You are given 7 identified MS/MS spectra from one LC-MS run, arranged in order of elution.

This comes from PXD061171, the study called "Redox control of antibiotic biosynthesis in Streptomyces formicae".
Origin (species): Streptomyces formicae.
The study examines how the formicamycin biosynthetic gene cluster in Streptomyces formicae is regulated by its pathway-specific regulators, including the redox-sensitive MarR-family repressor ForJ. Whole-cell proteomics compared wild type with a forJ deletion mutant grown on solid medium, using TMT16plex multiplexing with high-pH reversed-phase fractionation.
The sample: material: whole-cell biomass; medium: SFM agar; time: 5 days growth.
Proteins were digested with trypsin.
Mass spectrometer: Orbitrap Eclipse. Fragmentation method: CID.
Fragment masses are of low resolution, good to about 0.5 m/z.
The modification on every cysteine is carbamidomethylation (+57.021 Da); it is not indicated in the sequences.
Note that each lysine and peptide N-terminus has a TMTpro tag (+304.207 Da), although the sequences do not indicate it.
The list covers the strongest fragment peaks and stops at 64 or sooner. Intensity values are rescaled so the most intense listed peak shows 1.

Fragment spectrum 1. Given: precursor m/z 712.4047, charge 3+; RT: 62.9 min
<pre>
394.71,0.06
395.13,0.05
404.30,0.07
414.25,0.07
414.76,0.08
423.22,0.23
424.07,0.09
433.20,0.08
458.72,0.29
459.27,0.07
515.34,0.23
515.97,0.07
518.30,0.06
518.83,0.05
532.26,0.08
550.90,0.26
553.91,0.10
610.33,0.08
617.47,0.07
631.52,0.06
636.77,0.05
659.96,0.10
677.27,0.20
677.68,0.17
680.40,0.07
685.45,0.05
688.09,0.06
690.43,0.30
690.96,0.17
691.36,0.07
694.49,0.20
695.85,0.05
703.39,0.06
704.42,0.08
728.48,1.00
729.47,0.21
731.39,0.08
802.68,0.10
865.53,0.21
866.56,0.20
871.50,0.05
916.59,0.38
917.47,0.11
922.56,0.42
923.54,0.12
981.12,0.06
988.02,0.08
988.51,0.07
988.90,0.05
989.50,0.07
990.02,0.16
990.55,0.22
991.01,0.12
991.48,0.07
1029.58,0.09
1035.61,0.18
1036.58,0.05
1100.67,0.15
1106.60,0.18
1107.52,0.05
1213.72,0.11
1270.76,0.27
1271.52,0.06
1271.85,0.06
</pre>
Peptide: VNVNGGAIALGHPVGATGAR (almost certain, 99%)
PTMs: only the fixed ones
Matched intensity: 54%
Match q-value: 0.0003
Ions assigned: 728.48 is y8 | 922.56 is y10 | 916.59 is b7 | 1270.76 is b11 | 550.90 is b9++ | 515.34 is y6-NH3 or b8++ | 865.53 is y9 | 729.47 is y8 iso1 | 1106.60 is y12 | 1035.61 is y11 | 1100.67 is b9 | 923.54 is y10 iso1 | 917.47 is b7 iso1 | 1213.72 is b10 | 802.68 is b14++ | 553.91 is y12++ | 1029.58 is b8 | 532.26 is y6 | 610.33 is y13++ | 731.39 is b4 | 704.42 is b12++ | 617.47 is b3 | 981.12 is b19++ | 631.52 is y7 | 1107.52 is y12 iso1 | 1036.58 is y11 iso1

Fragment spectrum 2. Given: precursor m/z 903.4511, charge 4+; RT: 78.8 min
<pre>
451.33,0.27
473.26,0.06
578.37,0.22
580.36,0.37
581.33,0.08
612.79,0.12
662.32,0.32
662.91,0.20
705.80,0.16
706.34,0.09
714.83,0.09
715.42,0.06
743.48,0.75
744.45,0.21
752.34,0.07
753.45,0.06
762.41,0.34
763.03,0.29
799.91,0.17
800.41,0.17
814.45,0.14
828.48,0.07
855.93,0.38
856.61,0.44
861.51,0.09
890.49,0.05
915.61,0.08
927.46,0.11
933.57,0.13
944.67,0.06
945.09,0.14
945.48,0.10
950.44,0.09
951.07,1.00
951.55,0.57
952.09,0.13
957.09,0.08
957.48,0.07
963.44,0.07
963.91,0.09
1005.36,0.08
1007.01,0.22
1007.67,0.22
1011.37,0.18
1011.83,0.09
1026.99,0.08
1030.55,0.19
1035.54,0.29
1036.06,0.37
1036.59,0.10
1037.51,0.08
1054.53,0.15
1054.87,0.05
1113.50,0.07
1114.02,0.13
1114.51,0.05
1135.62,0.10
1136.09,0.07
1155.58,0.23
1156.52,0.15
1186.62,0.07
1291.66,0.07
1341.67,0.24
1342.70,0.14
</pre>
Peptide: GFDGASCGVSVSIGSQSPDIAQGVDTAYEK (highly likely, 90%)
PTMs: only the fixed ones
Matched intensity: 46%
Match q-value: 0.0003
Source protein: S-adenosylmethionine synthase (metK, A0A291Q450)
Protein positions: 84-113
Ions assigned: 951.07 is b17++ | 743.48 is y3 | 855.93 is y13++ | 580.36 is y2 | 1035.54 is y17++ | 451.33 is y1 | 1341.67 is b11 | 1155.58 is b9 | 1007.01 is y16++ | 744.45 is y3 iso1 | 1030.55 is y6 | 1156.52 is b9 iso1 | 1342.70 is b11 iso1 | 814.45 is y4 | 1114.02 is b20++ | 1135.62 is y19++ | 963.91 is y15++ | 915.61 is y5 | 581.33 is y2 iso1 | 1186.62 is y8 | 752.34 is b5

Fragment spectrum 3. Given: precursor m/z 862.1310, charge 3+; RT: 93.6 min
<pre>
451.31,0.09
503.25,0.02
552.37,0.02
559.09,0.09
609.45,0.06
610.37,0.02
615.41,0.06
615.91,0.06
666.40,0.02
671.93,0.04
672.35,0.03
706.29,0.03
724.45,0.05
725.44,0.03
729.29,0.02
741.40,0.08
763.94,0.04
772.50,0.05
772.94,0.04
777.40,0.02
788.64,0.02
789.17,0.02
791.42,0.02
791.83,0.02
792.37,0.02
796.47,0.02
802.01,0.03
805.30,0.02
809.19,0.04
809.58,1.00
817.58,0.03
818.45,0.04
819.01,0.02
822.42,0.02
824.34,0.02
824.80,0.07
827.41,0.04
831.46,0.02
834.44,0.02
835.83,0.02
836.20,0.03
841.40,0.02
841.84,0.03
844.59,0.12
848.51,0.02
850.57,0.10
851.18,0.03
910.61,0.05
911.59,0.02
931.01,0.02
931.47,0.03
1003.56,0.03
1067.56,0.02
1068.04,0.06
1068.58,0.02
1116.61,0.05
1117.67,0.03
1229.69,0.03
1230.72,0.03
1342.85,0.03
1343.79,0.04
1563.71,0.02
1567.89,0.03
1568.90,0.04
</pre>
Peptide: AAELGAGEILLNSMDADGTK (highly likely, 90%)
PTMs: only the fixed ones
Matched intensity: 25%
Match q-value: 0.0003
Source protein: Imidazole glycerol phosphate synthase subunit HisF (hisF, A0ABY3WPF8)
Protein positions: 162-181
Ions assigned: 559.09 is b9++ | 451.31 is y1 | 609.45 is y3 | 615.41 is b10++ | 724.45 is y4 | 1116.61 is b9 | 772.50 is b13++ | 910.61 is y6 | 671.93 is b11++ | 1229.69 is b10 | 1117.67 is b9 iso1 | 1342.85 is b11 | 817.58 is b6 | 1003.56 is b8 | 725.44 is y4 iso1 | 552.37 is y2 | 791.42 is y12++ | 911.59 is y6 iso1 | 610.37 is y3 iso1 | 1067.56 is b19++

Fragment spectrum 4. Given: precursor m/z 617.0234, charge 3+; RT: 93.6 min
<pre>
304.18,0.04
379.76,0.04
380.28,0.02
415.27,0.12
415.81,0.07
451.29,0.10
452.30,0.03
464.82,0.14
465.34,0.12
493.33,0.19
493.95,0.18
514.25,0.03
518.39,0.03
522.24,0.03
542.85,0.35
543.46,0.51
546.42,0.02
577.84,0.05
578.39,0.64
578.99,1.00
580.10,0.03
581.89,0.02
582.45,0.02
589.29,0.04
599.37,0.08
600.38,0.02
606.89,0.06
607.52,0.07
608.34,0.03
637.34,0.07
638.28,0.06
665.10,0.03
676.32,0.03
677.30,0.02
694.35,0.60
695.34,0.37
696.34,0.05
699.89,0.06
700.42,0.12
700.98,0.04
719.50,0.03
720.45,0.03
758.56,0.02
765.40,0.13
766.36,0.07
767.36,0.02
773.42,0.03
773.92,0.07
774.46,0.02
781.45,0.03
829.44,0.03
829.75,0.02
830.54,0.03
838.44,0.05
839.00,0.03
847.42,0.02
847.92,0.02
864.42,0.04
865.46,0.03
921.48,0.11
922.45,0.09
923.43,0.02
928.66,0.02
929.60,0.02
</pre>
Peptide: LLVGAAVGVAGDAFER (almost certain, 99%)
PTMs: only the fixed ones
Matched intensity: 46%
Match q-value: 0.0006
Source protein: Inosine-5'-monophosphate dehydrogenase (guaB, A0A291QED6)
Protein positions: 225-240
Ions assigned: 578.39 is b10++ | 694.35 is y6 | 542.85 is b9++ | 493.33 is b8++ | 464.82 is b7++ | 765.40 is y7 | 700.42 is b13++ | 415.27 is b6++ | 921.48 is y9 | 451.29 is y3 | 766.36 is y7 iso1 | 637.34 is y5 | 606.89 is b11++ | 864.42 is y8 | 304.18 is y2 | 676.32 is y6-H2O | 522.24 is y4 | 865.46 is y8 iso1 | 928.66 is b7 | 546.42 is y11++ | 581.89 is y12++ | 677.30 is y6-H2O iso1 | 758.56 is b5 | 929.60 is b7 iso1

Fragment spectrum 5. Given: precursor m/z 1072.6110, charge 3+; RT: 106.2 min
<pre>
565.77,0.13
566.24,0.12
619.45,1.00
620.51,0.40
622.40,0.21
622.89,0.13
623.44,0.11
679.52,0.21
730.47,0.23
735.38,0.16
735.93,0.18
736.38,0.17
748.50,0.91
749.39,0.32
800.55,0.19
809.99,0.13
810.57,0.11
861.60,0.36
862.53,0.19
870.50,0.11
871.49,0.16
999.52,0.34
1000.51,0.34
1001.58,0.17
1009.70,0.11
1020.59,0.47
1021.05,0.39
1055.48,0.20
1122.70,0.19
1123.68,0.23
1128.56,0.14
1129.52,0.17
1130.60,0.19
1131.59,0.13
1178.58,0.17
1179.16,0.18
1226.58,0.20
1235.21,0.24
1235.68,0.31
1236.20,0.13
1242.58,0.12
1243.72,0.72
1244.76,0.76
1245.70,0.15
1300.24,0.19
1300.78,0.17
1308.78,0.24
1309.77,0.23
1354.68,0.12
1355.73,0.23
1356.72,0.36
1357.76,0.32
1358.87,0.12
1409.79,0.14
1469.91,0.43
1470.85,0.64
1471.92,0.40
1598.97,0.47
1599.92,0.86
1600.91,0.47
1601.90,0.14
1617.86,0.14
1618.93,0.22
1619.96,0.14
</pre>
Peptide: QVGADNVAAIIIEPVLGEGGFIEPAK (highly likely, 90%)
PTMs: only the fixed ones
Matched intensity: 40%
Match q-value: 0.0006
Source protein: 4-aminobutyrate aminotransferase (KY5_5831c, A0A291QGL1)
Protein positions: 214-239
Ions assigned: 619.45 is y3 | 748.50 is y4 | 1243.72 is b10 | 1598.97 is b13 | 1469.91 is b12 | 620.51 is y3 iso1 | 1356.72 is b11 | 861.60 is y5 | 1357.76 is b11 iso1 | 749.39 is y4 iso1 | 1308.78 is y10 | 1309.77 is y10 iso1 | 730.47 is y4-H2O | 1122.70 is y8 | 1130.60 is b9 | 862.53 is y5 iso1 | 871.49 is b6-H2O | 1617.86 is y13 | 1131.59 is b9 iso1

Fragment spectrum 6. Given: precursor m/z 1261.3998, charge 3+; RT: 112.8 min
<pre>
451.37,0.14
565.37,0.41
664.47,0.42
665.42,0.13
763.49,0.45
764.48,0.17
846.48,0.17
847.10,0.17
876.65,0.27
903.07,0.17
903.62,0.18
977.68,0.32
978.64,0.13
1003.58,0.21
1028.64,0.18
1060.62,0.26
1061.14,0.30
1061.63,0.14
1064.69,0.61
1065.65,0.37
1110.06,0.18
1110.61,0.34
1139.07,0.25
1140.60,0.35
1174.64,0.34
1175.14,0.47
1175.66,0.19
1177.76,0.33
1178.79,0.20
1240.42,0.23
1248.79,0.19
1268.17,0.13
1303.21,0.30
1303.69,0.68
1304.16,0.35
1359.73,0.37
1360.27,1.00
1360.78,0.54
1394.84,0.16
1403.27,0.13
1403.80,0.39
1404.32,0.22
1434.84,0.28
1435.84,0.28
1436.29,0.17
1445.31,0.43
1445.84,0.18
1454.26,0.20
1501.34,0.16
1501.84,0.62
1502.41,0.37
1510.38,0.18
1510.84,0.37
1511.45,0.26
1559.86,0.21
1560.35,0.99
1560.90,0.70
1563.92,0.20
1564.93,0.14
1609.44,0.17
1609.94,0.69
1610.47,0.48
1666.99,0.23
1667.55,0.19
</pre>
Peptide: VM(ox)QSGKPLLIIAEDVEGEALSTLVVNK (almost certain, 98%)
PTMs: oxidation on M2
Matched intensity: 52%
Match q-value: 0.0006
Ions assigned: 1560.35 is b24++ | 1303.69 is b19++ | 1064.69 is y7 | 1360.78 is y10-NH3 | 1175.14 is b16++ | 763.49 is y4 | 664.47 is y3 | 565.37 is y2 | 1065.65 is y7 iso1 | 1510.84 is b23++ | 1359.73 is b20++ | 1110.61 is b15++ | 1177.76 is y8 | 977.68 is y6 | 1435.84 is y11 iso1 | 1434.84 is y11 | 876.65 is y5 | 1060.62 is b14++ | 1003.58 is b13++ | 1178.79 is y8 iso1 | 1454.26 is b22++ | 1563.92 is y12 | 1248.79 is y9 | 764.48 is y4 iso1 | 1609.44 is b25++ | 903.07 is b11++ | 846.48 is b10++ | 1501.34 is b23-H2O++ | 1564.93 is y12 iso1 | 451.37 is y1 | 665.42 is y3 iso1 | 978.64 is y6 iso1 | 1268.17 is b18++ | 1403.27 is b21++

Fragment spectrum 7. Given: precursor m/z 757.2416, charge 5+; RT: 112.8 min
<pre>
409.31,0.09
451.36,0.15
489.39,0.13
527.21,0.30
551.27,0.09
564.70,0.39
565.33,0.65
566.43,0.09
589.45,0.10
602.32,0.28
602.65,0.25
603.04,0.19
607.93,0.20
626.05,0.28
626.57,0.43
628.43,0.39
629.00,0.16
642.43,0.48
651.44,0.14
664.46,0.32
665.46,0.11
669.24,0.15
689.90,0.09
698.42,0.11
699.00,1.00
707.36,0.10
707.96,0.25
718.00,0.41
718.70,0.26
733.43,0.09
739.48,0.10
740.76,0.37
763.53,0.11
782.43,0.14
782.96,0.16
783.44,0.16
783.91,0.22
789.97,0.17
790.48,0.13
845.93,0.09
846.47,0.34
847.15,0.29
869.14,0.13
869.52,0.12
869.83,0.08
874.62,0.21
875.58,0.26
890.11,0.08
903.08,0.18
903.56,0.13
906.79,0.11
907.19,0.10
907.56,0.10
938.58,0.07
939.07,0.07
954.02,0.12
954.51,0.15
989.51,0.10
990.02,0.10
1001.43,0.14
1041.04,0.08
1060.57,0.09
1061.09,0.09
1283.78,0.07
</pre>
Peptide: VM(ox)QSGKPLLIIAEDVEGEALSTLVVNK (almost certain, 99%)
PTMs: oxidation on M2
Matched intensity: 31%
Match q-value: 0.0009
Ions assigned: 565.33 is y2 | 718.00 is y11++ | 628.43 is b6++ | 846.47 is b10++ | 664.46 is y3 | 903.08 is b11++ | 789.97 is b9++ | 451.36 is y1 | 954.51 is y15++ | 651.44 is a3 | 489.39 is y6++ | 665.46 is y3 iso1 | 763.53 is y4 | 589.45 is y8++ | 989.51 is y16++ | 733.43 is b8++ | 566.43 is y2 iso1 | 1061.09 is b14++ | 551.27 is b2 | 938.58 is b12++